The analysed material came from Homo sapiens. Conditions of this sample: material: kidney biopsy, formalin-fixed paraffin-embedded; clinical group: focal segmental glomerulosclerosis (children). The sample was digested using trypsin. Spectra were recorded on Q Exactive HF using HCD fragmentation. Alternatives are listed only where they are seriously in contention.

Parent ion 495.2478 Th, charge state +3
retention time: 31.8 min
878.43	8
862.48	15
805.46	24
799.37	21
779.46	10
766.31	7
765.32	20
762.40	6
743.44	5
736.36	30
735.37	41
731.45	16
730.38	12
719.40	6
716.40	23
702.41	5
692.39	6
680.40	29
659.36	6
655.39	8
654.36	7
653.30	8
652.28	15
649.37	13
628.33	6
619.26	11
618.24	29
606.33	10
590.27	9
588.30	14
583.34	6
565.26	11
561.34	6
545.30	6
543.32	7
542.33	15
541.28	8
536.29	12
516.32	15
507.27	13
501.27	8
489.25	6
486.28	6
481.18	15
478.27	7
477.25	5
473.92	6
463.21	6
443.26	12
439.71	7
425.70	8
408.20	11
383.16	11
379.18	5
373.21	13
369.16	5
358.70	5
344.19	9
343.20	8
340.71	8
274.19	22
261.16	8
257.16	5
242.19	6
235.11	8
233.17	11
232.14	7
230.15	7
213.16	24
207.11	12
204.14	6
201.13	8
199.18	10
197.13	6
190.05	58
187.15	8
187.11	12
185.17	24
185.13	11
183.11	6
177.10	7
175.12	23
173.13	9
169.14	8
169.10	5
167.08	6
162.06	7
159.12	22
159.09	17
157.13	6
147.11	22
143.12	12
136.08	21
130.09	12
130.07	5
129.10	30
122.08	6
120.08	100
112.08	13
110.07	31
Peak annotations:
- y1 +K, 147.11
- y3 +NM(+15.99), 408.20
- y4 +V, 507.27
- y5 +V, 606.33
- y6 +L, 719.40
- b3 +(+27.99)-EWH, 481.18
- b4 +H, 618.24
- b5 +F, 765.32
- b5 2+, 383.16
- b6 2+ +L, 439.71
- y1-H2O, 129.10
- y1-NH3, 130.09
- y2-CH4SO, 230.15
- y3-CH4SO, 344.19
- y4-CH4SO, 443.26
- prec-CH4SO 3+, 473.92
- prec-H2O 3+, 489.25
- imm. H, 110.07
- imm. F, 120.08
- imm. W, 159.09
First choice: (+27.99)-EWHHFLVVNM(+15.99)K
Confidence: 65%